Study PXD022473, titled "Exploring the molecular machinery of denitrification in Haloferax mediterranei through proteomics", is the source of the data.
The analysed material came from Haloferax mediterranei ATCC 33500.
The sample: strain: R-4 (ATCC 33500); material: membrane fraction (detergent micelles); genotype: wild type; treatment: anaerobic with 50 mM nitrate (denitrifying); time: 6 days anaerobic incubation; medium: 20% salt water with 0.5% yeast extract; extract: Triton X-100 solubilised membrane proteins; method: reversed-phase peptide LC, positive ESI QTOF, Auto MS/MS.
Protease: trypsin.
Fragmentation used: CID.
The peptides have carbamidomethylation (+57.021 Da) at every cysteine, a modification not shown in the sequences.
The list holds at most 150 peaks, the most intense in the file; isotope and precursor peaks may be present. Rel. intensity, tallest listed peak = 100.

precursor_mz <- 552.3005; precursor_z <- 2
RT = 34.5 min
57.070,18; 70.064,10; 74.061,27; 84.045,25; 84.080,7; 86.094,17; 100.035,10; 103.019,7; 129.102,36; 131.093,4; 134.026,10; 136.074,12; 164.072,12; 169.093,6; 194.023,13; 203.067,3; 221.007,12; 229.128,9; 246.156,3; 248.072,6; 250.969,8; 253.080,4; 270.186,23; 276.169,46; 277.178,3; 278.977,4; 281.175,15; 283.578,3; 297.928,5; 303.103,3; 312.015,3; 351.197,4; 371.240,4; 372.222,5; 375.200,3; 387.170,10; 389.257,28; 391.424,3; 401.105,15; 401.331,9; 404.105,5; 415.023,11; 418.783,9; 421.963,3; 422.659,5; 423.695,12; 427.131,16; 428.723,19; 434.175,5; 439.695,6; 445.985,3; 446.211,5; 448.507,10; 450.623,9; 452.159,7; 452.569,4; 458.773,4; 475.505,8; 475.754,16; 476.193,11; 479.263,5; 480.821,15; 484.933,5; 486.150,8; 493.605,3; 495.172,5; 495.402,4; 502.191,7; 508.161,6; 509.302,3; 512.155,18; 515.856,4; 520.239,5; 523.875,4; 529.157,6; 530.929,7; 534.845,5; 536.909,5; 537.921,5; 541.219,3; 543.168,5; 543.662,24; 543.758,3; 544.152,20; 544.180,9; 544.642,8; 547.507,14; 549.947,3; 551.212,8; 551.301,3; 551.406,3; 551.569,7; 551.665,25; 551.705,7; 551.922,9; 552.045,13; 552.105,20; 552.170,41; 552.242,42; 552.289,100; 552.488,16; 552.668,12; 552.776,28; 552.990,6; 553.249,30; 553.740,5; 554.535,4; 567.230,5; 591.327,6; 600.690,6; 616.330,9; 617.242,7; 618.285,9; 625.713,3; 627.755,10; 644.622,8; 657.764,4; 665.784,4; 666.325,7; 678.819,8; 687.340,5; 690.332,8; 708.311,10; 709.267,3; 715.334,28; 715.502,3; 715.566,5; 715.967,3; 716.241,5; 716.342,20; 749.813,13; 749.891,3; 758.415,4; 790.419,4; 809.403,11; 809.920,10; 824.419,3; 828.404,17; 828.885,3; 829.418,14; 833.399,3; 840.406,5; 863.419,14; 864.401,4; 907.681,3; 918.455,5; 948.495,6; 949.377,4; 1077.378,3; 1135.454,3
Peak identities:
* 246.156 = y_2 +AR
* 375.200 = y_3 +E
* 618.285 = y_5 +NE
* 715.334 = y_6 +P
* 276.169 = b_2 +FK
* 389.257 = b_3 +I
* 229.128 = y_2-NH3
* 371.240 = b_3-H2O
* 372.222 = b_3-NH3
* 70.064 = Imm-P
* 84.045 = Imm-E-H2O
* 84.080 = Imm-K-NH3
* 86.094 = Imm-L/I
Sequences that fit:
1) FKIPNEEAR	0.80
2) something else	0.20